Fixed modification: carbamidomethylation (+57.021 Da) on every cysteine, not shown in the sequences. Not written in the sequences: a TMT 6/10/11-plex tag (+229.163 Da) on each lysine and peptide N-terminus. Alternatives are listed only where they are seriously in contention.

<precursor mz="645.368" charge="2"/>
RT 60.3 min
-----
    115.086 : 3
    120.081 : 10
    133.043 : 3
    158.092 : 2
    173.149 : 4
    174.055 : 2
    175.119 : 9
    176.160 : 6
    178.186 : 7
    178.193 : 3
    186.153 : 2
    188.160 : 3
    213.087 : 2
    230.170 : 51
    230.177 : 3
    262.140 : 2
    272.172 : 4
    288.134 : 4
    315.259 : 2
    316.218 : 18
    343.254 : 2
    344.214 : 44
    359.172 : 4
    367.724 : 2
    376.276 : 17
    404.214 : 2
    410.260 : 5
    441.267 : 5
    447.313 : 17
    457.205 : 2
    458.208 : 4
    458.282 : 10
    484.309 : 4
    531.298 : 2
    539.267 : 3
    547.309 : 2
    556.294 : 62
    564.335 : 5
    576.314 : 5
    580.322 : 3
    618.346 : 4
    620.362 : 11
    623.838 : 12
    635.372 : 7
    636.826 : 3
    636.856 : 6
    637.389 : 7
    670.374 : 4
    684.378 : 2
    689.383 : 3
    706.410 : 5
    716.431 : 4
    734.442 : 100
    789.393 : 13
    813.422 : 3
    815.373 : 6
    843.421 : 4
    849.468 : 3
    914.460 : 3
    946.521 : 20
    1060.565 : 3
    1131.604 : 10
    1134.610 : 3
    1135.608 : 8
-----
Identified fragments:
213.087: internal PD
230.170: whole tag
288.134: internal PW[Trp->Kynurenin]
316.218: a1
344.214: b1
359.172: internal PW[Trp->Kynurenin]A
367.724: y4++
376.276: y1
441.267: b2
447.313: y2
539.267: b3-NH3
556.294: b3
620.362: y3-NH3
636.856: prec-NH3++
637.389: y3
716.431: y4-H2O
734.442: y4
843.421: b5
849.468: y5
914.460: b6
946.521: y6
Candidates, best first:
- NPDPW[Trp->Kynurenin]AK [90%]
PTMs: oxidation to kynurenine on W5
Molecular formula: C53[13C]8H94N12[15N]2O16
Bond coverage: 6 of 6
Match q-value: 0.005
Protein's organism: Homo sapiens
Observed mass: 1288.721 Da
Stretches of unproven order: none

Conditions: Sample organism: Homo sapiens. Proteolytic enzyme: trypsin. Which instrument and fragmentation? Q Exactive and HCD.